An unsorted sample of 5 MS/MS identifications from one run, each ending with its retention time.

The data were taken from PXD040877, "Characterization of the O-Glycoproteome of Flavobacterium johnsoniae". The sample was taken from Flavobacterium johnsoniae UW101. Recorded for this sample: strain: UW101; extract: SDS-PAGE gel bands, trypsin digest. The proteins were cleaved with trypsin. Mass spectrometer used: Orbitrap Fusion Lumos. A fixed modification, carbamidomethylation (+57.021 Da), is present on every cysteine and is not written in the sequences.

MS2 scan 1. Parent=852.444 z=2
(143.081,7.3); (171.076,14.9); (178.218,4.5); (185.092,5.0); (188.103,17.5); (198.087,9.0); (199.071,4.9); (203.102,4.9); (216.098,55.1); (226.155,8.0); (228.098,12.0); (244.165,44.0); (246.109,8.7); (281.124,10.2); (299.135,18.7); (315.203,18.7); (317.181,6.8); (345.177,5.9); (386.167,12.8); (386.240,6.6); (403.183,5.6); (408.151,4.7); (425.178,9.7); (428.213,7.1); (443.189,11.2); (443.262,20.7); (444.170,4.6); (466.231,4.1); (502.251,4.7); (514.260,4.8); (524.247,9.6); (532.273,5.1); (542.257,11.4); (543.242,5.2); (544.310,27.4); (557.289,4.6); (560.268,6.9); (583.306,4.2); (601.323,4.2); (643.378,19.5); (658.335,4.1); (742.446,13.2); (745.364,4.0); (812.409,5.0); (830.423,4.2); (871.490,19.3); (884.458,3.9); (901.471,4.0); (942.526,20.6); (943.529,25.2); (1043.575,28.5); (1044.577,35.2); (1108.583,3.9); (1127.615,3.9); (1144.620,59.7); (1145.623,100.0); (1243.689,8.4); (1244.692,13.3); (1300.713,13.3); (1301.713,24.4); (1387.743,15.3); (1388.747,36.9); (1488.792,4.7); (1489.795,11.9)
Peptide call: NTTSGVTTAEVVTGAAPK 99%
Assigned peaks: {"143.081": "int(AA)", "185.092": "int(TT-H2O)", "188.103": "a(2)+", "198.087": "b(2)-H2O+", "199.071": "b(2)-NH3+", "203.102": "int(TT)", "216.098": "b(2)+", "226.155": "y(2)-H2O+", "228.098": "int(TSG-H2O)", "244.165": "y(2)+", "246.109": "int(TSG)", "299.135": "b(3)-H2O+", "315.203": "y(3)+", "345.177": "int(TSGV)", "386.167": "b(4)-H2O+", "386.240": "y(4)+", "403.183": "int(TTAE)", "443.189": "b(5)-H2O+", "443.262": "y(5)+", "444.170": "b(5)-NH3+", "532.273": "a(6)+", "542.257": "b(6)-H2O+", "543.242": "b(6)-NH3+", "544.310": "y(6)+", "560.268": "b(6)+", "643.378": "y(7)+", "742.446": "y(8)+", "871.490": "y(9)+", "942.526": "y(10)+", "1043.575": "y(11)+", "1044.577": "y(11)+ iso1", "1144.620": "y(12)+", "1243.689": "y(13)+", "1300.713": "y(14)+", "1387.743": "y(15)+", "1488.792": "y(16)+"}
Retention time: 28.9 min

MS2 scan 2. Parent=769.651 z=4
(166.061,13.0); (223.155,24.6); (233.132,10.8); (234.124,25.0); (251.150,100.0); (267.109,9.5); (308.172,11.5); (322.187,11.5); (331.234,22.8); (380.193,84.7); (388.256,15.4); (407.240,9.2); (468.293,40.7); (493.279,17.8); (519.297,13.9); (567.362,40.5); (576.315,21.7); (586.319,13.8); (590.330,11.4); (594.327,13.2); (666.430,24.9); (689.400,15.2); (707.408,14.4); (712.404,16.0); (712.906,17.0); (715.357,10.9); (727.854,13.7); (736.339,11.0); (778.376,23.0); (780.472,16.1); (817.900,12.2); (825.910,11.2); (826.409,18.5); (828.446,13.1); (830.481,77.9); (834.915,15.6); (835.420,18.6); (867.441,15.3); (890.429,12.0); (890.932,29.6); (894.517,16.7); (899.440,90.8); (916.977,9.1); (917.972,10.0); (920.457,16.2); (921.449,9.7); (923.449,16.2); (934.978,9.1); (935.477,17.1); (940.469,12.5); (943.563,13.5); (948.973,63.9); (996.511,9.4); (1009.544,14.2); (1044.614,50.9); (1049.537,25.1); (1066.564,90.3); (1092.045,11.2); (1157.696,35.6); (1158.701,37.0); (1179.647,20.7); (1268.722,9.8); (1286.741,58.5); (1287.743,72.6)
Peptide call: KTENIEILM[+15.9949]NHDTLEVLGDNNVVHAIK 99%
Assigned peaks: {"308.172": "int(VHA)", "322.187": "int(HAI)", "331.234": "y(3)+", "407.240": "int(VVHA)", "468.293": "y(4)+", "567.362": "y(5)+", "586.319": "b(5)+", "590.330": "y(11)++", "666.430": "y(6)+", "715.357": "b(6)+", "727.854": "b(12)++", "778.376": "b(13)++", "780.472": "y(7)+", "825.910": "b(14)-H2O++", "826.409": "b(14)-NH3++", "828.446": "b(7)+", "834.915": "b(14)++", "835.420": "b(14)++ iso1", "890.429": "b(15)-H2O++", "890.932": "b(15)-NH3++", "894.517": "y(8)+", "899.440": "b(15)++", "948.973": "b(16)++", "996.511": "b(17)-H2O++", "1009.544": "y(9)+", "1049.537": "y(10)-NH3+", "1066.564": "y(10)+", "1179.647": "y(11)+"}
Retention time: 38.7 min

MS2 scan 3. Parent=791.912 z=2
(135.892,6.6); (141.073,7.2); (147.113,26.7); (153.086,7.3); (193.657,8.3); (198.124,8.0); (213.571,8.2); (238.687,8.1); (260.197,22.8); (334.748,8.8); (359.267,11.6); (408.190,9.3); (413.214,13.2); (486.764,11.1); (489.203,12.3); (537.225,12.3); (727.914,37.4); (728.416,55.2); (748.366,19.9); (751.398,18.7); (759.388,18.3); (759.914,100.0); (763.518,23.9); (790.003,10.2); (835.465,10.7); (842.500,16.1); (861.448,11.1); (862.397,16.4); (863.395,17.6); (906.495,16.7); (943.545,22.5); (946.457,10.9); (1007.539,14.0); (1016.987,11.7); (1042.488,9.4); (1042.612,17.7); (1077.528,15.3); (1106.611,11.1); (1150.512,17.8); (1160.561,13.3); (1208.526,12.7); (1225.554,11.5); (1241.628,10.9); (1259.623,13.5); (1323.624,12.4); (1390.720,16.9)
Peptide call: KSNM[+15.9949]VTALTDM[+15.9949]VIK 99%
Assigned peaks: {"147.113": "y(1)+", "198.124": "b(2)-H2O+", "260.197": "y(2)+", "359.267": "y(3)+", "413.214": "b(4)-CH4SO+", "748.366": "b(7)+", "759.914": "parent-CH4SO++", "835.465": "y(7)+", "842.500": "y(8)-CH4SO+", "861.448": "b(8)+", "906.495": "y(8)+", "943.545": "y(9)-CH4SO+", "1007.539": "y(9)+", "1042.612": "y(10)-CH4SO+", "1077.528": "b(10)+", "1106.611": "y(10)+", "1160.561": "b(11)-CH4SO+", "1259.623": "b(12)-CH4SO+", "1323.624": "b(12)+", "1390.720": "y(13)-CH4SO+"}
Retention time: 27.2 min

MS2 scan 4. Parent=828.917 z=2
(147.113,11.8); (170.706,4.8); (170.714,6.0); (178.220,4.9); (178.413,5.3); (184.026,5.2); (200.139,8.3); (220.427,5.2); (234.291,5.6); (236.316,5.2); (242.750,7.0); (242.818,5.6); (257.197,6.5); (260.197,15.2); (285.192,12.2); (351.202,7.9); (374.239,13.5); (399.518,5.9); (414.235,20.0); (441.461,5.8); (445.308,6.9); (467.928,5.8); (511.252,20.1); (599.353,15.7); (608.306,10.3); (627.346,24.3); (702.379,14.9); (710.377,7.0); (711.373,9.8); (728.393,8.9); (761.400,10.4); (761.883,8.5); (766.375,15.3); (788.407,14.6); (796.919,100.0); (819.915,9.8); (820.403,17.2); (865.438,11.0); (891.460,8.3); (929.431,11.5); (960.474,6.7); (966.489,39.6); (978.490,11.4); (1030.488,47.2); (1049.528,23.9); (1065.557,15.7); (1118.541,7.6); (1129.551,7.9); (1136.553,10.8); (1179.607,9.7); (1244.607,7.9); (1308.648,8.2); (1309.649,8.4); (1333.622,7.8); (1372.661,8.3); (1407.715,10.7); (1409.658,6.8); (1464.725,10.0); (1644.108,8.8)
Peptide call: KGVENVTYSASM[+15.9949]NLK 99%
Assigned peaks: {"147.113": "y(1)+", "257.197": "a(3)+", "260.197": "y(2)+", "285.192": "b(3)+", "374.239": "y(3)+", "414.235": "b(4)+", "511.252": "b(5)-NH3+", "599.353": "a(6)+", "608.306": "y(5)+", "627.346": "b(6)+", "702.379": "y(7)-CH4SO+", "710.377": "b(7)-H2O+", "711.373": "b(7)-NH3+", "728.393": "b(7)+", "766.375": "y(7)+", "796.919": "parent-CH4SO++", "819.915": "parent-H2O++", "820.403": "parent-NH3++", "865.438": "y(8)-CH4SO+", "891.460": "b(8)+", "929.431": "y(8)+", "960.474": "b(9)-H2O+", "966.489": "y(9)-CH4SO+", "978.490": "b(9)+", "1030.488": "y(9)+", "1049.528": "b(10)+", "1065.557": "y(10)-CH4SO+", "1118.541": "b(11)-H2O+", "1129.551": "y(10)+", "1136.553": "b(11)+", "1179.607": "y(11)-CH4SO+", "1308.648": "y(12)-CH4SO+", "1309.649": "y(12)-CH4SO+ iso1", "1407.715": "y(13)-CH4SO+", "1464.725": "y(14)-CH4SO+"}
Retention time: 23.7 min

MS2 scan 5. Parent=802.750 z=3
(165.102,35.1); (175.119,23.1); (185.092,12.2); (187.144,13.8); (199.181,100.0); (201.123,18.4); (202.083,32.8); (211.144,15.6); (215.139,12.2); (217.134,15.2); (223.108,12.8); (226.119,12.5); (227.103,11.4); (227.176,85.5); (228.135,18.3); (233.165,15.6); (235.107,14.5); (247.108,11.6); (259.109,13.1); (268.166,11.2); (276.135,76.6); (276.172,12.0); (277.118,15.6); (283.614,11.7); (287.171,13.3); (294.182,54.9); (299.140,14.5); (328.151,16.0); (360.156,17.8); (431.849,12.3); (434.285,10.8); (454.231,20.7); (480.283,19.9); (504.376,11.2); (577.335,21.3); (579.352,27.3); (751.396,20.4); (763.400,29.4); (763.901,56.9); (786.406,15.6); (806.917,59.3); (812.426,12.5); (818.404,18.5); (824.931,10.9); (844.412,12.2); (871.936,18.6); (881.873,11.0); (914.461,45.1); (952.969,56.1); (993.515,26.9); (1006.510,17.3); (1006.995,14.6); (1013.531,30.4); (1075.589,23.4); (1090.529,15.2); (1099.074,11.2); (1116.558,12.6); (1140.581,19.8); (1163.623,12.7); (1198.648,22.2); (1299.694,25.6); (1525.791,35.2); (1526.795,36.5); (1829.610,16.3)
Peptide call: LLFQYESPETGKVYGDVSVFK 90%
Assigned peaks: {"185.092": "int(SP)", "199.181": "a(2)+", "227.103": "int(PE)", "227.176": "b(2)+", "276.135": "int(FQ)", "276.172": "y(2)-H2O+", "287.171": "int(TGK)", "294.182": "y(2)+", "328.151": "int(PET)", "480.283": "y(4)+", "579.352": "y(5)+", "751.396": "y(7)+", "763.400": "y(14)++", "806.917": "y(15)++", "914.461": "y(8)+", "952.969": "y(17)++", "1013.531": "y(9)+", "1090.529": "y(19)++", "1198.648": "y(11)+", "1299.694": "y(12)+", "1525.791": "y(14)+", "1526.795": "y(14)+ iso1"}
Retention time: 40.0 min